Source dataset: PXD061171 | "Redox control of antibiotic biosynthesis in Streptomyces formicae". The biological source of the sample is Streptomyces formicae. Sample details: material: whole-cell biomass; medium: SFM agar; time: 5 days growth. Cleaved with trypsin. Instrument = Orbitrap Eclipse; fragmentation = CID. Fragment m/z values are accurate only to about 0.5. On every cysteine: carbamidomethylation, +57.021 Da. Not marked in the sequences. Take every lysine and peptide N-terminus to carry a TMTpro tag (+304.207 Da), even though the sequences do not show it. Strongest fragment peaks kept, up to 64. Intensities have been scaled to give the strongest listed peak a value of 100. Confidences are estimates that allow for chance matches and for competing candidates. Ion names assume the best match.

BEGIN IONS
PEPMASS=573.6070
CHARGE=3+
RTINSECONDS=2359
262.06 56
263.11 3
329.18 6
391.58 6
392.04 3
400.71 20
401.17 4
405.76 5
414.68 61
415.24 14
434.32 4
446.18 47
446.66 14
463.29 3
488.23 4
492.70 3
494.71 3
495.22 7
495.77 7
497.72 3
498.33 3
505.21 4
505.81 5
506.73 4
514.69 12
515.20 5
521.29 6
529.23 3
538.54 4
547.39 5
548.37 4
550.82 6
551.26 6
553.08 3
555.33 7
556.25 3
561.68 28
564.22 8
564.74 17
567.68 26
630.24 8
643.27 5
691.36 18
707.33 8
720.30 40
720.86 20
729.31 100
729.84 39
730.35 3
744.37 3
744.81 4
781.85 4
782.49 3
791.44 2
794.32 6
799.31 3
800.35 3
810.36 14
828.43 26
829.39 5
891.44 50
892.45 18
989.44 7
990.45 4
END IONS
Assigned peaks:
| m/z | ion |
|---|---|
| 262.06 | y2 |
| 521.29 | y5 |
| 707.33 | y6 |
| 794.32 | y7 |
| 891.44 | y8 |
| 446.18 | y8^2+ |
| 514.69 | y9^2+ |
| 505.21 | b2 |
| 691.36 | b4 |
| 828.43 | b5 |
| 414.68 | b5^2+ |
| 463.29 | b6^2+ |
| 729.31 | b11^2+ |
| 810.36 | b5-H2O |
| 720.30 | b11-H2O^2+ |
| 567.68 | p-H2O^3+ |
| 829.39 | b5 M+1 |
| 892.45 | y8 M+1 |
Possible sequences:
#1 EAADHPSWSGDSR (prob. 99%)
Elemental formula: C66[13C]7H108N20[15N]2O26
Theoretical neutral mass: 1717.7981 Da
Precursor error: +0.6 ppm
Intensity explained: 61%
Bond coverage: 7 of 12
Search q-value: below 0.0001
Precursor neutral mass: 1717.799 Da
Order taken from the database: E1-A2, A3-D4, S9-D11, S12-R13